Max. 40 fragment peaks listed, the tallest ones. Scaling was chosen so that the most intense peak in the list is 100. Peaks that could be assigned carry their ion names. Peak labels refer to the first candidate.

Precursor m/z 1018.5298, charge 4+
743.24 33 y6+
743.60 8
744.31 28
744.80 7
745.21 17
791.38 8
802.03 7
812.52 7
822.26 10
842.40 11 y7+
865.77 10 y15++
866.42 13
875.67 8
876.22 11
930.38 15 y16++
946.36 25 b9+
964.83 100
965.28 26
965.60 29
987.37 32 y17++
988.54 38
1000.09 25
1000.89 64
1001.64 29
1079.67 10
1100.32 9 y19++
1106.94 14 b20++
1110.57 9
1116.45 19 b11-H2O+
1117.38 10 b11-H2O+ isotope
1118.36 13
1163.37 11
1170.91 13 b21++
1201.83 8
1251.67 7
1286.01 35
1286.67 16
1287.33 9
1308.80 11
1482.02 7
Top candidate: DIATFATLISTYEEGFLLIIEPYEIEN(+0.98)AAVPNPIM(+15.99)R [doubtful, 35%]; alternatively DIATFATLISTYEEGFLLIIEPYEIENAAVPNPIM(+15.99)R as its M+1 isotope [doubtful, 15%]; alternatively DIATFATLISTYEEGFLLIIEPYEIENAAVPN(+0.98)PIM(+15.99)R [doubtful, 10%]
Measured neutral mass: 4070.090 Da

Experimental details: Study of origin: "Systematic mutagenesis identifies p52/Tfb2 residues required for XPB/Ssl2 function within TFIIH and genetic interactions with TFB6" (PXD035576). Organism of origin: Saccharomyces cerevisiae. The proteins had been digested by trypsin. Mass spectrometer used: Orbitrap Eclipse. Fragments were measured at unit resolution, so match them within 0.5 m/z.